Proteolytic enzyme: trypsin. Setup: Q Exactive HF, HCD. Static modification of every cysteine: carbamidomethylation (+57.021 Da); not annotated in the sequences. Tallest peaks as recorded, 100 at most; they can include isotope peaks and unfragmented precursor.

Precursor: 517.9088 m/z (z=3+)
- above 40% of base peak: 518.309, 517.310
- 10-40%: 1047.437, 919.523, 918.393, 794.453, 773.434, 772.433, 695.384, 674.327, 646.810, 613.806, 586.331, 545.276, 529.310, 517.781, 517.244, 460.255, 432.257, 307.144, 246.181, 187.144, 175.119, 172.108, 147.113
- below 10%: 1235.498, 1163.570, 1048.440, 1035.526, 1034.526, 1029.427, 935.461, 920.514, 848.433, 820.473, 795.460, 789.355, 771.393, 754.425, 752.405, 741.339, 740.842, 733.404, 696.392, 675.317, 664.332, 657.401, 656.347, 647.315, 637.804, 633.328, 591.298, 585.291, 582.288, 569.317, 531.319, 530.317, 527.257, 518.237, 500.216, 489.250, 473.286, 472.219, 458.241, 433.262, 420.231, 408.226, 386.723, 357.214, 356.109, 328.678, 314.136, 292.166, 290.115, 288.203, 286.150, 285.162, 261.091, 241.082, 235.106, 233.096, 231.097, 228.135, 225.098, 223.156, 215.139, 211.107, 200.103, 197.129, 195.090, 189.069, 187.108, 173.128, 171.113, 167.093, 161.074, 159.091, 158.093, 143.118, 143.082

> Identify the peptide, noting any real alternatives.
AGMEEDFPTRGDVK (0.99)

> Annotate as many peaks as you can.
147.113 = y1 | 246.181 = y2 | 772.433 = y7 | 386.723 = y7²⁺ | 460.255 = y8²⁺ | 1034.526 = y9 | 1163.570 = y10 | 582.288 = y10²⁺ | 646.810 = y11²⁺ | 740.842 = y13²⁺ | 754.425 = y7-H2O | 637.804 = y11-H2O²⁺ | 527.257 = internal-PTRGD | 647.315 = y11²⁺ 13C | 741.339 = y13²⁺ 13C | 773.434 = y7 13C | 1035.526 = y9 13C

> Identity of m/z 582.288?
m/z 582.288 is due to y10²⁺, that is, the last 10 residues (EDFPTRGDVK), charge 2+.

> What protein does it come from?
Low-temperature-induced 65 kDa protein (LTI65, Q04980), residues 323 to 336 (shared; other genes: 2).

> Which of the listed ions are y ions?
y1, y2, y7, y8, y9, y10, y11 and y13.

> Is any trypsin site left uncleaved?
The sequence shows 1: after R10.